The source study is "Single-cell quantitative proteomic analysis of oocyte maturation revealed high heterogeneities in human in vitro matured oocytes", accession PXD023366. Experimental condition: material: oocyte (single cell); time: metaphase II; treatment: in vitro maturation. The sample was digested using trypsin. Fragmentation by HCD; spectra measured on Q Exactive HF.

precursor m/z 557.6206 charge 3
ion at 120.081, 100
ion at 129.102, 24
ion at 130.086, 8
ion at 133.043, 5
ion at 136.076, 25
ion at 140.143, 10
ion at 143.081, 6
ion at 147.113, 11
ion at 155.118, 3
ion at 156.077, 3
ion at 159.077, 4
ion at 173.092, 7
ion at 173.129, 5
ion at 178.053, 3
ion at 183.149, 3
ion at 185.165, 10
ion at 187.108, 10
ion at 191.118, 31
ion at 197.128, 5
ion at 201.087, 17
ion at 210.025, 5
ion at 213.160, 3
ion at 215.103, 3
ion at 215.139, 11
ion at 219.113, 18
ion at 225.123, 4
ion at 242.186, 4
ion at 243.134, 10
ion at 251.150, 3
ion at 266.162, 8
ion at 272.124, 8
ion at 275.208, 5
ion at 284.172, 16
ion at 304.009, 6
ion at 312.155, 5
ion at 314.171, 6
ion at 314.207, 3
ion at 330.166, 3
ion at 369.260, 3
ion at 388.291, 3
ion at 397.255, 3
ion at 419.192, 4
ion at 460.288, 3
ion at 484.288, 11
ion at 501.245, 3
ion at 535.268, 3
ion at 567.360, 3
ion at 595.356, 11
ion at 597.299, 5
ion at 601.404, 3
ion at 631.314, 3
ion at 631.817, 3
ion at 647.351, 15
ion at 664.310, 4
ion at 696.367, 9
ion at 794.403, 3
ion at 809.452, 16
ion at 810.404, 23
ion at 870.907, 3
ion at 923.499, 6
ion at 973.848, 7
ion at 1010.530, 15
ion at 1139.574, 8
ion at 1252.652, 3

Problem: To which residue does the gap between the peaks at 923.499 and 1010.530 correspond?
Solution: Difference 87.031, in line with serine (S) (residue mass 87.032).

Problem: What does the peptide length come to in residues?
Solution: 14 amino acid residues.

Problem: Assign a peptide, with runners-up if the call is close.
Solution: FAAELESIYYSLHK - 99%

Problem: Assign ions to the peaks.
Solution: y1 +K at 147.113, y2 +H at 284.172, y3 +L at 397.255, y4 +S at 484.288, y5 +Y at 647.351, y7 +IY at 923.499, y8 +S at 1010.530, y9 +E at 1139.574, y10 +L at 1252.652, b2 +FA at 219.113, b4 +AE at 419.192, y1-H2O at 129.102, y1-NH3 at 130.086, y2-H2O at 266.162, a2 at 191.118, int. AA at 143.081, int. AE-CO at 173.092, int. AE at 201.087, int. EL-CO at 215.139, int. EL-H2O at 225.123, int. EL at 243.134, int. LH at 251.150, int. AAE at 272.124, int. LES-H2O at 312.155, int. AEL at 314.171, int. LES at 330.166, int. YSLH at 501.245, imm(F) at 120.081, imm(Y) at 136.076

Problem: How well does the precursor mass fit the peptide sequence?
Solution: A theoretical m/z of 557.6190 puts the error at +2.9 ppm.

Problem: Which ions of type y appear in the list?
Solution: y1, y2, y3, y4, y5, y7, y8, y9 and y10.

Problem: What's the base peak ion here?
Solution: m/z 120.081: imm(F), the immonium ion of phenylalanine.

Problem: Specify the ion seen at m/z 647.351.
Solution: Identity of m/z 647.351: y5 - the last 5 residues (YSLHK), charge 1+.